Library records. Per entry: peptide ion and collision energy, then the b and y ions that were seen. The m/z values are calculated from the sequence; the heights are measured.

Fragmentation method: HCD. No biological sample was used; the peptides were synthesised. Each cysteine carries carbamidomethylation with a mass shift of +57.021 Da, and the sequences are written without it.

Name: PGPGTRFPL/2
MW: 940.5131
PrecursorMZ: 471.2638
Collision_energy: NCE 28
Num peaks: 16
132.102 80 y1
155.081 180 b2
229.155 130 y2
309.156 10 b4
357.190 30 b7^2+
376.223 20 y3
394.227 999 y7^2+
405.716 40 b8^2+
422.737 140 y8^2+
532.324 20 y4
566.305 20 b6
633.372 60 y5
690.393 190 y6
713.373 50 b7
787.446 430 y7
844.468 769 y8

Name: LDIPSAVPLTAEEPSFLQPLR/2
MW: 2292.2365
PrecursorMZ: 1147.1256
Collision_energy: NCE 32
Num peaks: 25
175.119 30 y1
229.118 50 b2
342.202 40 b3
385.256 130 y3
439.255 30 b4
513.314 40 y4
597.324 70 b6
626.398 20 y5
696.393 120 b7
773.467 10 y6
799.433 60 y14^2+
848.967 10 y15^2+
860.499 10 y7
957.552 270 y8
976.528 20 y18^2+
1086.594 100 y9
1215.637 70 y10
1286.674 100 y11
1387.722 80 y12
1500.806 40 y13
1597.858 999 y14
1696.927 60 y15
1767.964 10 y16
1854.996 10 y17
1952.049 20 y18

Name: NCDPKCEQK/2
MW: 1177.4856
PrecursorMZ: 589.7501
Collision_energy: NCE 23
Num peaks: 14
147.113 100 y1
275.081 410 b2
275.171 230 y2
390.108 599 b3
395.200 90 y6^2+
452.713 70 y7^2+
516.697 30 b8^2+
532.729 340 y8^2+
564.245 80 y4
615.255 20 b5
692.340 30 y5
789.392 999 y6
904.419 300 y7
1032.387 120 b8

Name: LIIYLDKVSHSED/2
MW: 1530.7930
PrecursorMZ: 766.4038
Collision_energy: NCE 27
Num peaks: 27
134.045 40 y1
227.175 999 b2
263.087 40 y2
340.259 410 b3
350.119 100 y3
487.178 170 y4
503.323 190 b4
515.246 70 y9^2+
574.210 230 y5
591.848 100 b10^2+
596.778 220 y10^2+
616.407 60 b5
635.364 120 b11^2+
653.320 719 y11^2+
673.279 100 y6
699.885 220 b12^2+
709.862 110 y12^2+
731.434 60 b6
801.374 170 y7
859.529 40 b7
916.401 390 y8
958.597 90 b8
1029.485 360 y9
1045.629 60 b9
1182.688 50 b10
1192.548 430 y10
1305.632 280 y11

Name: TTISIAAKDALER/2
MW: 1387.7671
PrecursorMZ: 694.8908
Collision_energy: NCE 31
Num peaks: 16
175.119 117 y1
203.103 283 b2
403.219 150 b4
437.243 117 y8^2+
488.283 166 y4
537.301 350 y10^2+
587.340 67 b6
593.843 416 y11^2+
603.310 133 y5
644.367 83 y12^2+
731.405 233 y6
802.442 500 y7
873.479 999 y8
986.563 233 y9
1073.595 599 y10
1186.679 183 y11

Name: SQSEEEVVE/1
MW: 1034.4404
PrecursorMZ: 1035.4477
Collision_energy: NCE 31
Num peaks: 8
216.098 879 b2
247.129 300 y2
303.130 430 b3
432.173 340 b4
475.240 150 y4
561.215 549 b5
690.258 999 b6
789.326 639 b7

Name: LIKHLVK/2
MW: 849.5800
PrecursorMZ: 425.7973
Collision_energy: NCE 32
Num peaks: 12
147.113 390 y1
227.175 100 b2
246.181 160 y2
312.713 100 y5^2+
359.265 160 y3
369.255 120 y6^2+
492.329 190 b4
496.324 430 y4
605.413 190 b5
624.419 999 y5
704.482 80 b6
737.503 370 y6

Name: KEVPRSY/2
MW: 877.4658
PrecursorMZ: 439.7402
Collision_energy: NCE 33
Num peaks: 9
182.081 20 y1
258.145 40 b2
261.637 10 y4^2+
269.113 10 y2
357.213 50 b3
425.214 30 y3
522.267 649 y4
621.336 699 y5
750.378 999 y6

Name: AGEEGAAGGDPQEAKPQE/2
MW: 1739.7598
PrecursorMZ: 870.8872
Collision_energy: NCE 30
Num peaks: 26
129.066 100 b2
258.108 400 b3
387.151 210 b4
515.210 380 b6
572.304 390 y5
586.247 260 b7
613.786 20 y12^2+
643.268 80 b8
649.305 20 y13^2+
677.815 20 y14^2+
700.290 40 b9
701.346 130 y6
742.337 30 y15^2+
815.317 270 b10
829.405 20 y7
835.369 10 y17^2+
926.458 999 y8
1040.428 60 b12
1041.485 100 y9
1098.506 150 y10
1155.528 559 y11
1169.471 80 b13
1226.565 420 y12
1297.602 150 y13
1354.623 170 y14
1483.666 10 y15

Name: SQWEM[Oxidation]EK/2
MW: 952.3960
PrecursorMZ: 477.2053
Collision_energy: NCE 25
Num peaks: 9
147.113 20 y1
216.098 450 b2
276.155 20 y2
369.660 20 y5^2+
402.177 20 b3
423.191 80 y3
433.689 30 y6^2+
552.233 150 y4
738.313 999 y5

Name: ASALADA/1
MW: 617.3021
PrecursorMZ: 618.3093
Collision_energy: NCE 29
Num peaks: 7
205.082 90 y2
230.114 470 b3
276.119 140 y3
343.198 999 b4
389.203 190 y4
414.235 989 b5
529.262 529 b6

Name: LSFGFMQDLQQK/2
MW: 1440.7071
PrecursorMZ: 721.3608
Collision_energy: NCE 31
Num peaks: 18
147.113 418 y1
201.123 407 b2
275.171 232 y2
348.192 46 b3
403.230 256 y3
405.213 163 b4
445.724 116 y7^2+
516.314 314 y4
519.258 105 y8^2+
552.282 70 b5
621.303 209 y10^2+
631.341 500 y5
759.400 674 y6
890.440 987 y7
1037.508 407 y8
1094.530 999 y9
1241.598 290 y10
1328.630 174 y11